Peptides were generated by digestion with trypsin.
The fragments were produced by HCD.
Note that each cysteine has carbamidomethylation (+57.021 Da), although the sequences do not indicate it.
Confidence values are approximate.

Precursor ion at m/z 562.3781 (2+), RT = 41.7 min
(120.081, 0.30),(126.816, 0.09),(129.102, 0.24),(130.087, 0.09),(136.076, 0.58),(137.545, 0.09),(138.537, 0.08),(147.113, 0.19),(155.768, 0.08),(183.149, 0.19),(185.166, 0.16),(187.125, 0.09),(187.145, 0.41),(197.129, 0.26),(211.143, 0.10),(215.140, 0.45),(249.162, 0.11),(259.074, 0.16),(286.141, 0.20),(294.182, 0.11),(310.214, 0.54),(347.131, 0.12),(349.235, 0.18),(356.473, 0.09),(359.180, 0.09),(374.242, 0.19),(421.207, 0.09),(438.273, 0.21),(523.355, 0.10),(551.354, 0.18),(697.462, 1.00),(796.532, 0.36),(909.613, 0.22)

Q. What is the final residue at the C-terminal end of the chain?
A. Lysine, K.

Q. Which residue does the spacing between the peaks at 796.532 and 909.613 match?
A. Gap 113.081: leucine or isoleucine (L/I), residue mass 113.084.

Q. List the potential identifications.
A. LTIVPLLNIK
Est. probability: 99%
Competing matches: -

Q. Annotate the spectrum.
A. 147.11 y1, 374.24 y3, 697.46 y6, 349.24 y6 2+, 796.53 y7, 909.61 y8, 215.14 b2, 129.10 y1-H2O, 130.09 y1-NH3, 197.13 b2-H2O, 310.21 b3-H2O, 187.15 a2, 183.15 PL-CO internal, 211.14 PL internal, 438.27 PLLN internal, 551.35 PLLNI internal

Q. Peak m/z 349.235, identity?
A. That peak, m/z 349.235, is y6 2+: the last 6 residues (PLLNIK), charge 2+.